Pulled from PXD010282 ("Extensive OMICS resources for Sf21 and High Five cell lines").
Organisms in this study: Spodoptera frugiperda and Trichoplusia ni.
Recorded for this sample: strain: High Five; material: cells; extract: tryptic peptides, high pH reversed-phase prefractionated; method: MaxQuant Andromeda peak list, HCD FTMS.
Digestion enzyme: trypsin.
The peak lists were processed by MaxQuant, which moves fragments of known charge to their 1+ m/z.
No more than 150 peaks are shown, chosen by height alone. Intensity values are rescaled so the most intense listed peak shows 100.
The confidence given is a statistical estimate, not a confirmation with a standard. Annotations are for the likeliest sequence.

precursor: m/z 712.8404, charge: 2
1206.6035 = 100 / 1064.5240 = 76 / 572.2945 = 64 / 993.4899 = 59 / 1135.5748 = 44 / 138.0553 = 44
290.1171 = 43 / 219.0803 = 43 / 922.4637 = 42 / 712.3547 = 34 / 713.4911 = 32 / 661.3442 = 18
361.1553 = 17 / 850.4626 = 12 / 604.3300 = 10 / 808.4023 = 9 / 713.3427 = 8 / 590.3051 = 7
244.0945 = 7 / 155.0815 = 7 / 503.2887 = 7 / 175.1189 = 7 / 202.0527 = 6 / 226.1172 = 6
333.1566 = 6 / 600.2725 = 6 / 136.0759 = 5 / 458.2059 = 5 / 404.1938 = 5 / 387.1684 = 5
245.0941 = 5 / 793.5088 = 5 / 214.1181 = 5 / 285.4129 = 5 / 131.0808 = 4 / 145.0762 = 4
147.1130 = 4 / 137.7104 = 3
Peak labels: [(155.0815, "b2-CH4SO"), (175.1189, "y1"), (214.1181, "int. VN"), (219.0803, "b2"), (226.1172, "b3-CH4SO"), (290.1171, "b3"), (333.1566, "int. ANF"), (361.1553, "b4"), (404.1938, "int. AANF"), (572.2945, "y4-H2O"), (590.3051, "y4"), (661.3442, "y5"), (808.4023, "y6"), (922.4637, "y7"), (993.4899, "y8"), (1064.5240, "y9"), (1135.5748, "y10"), (1206.6035, "y11")]
Rank 1: AM[+15.9949]AAAANFAW[+15.9949]VNR, probability 70%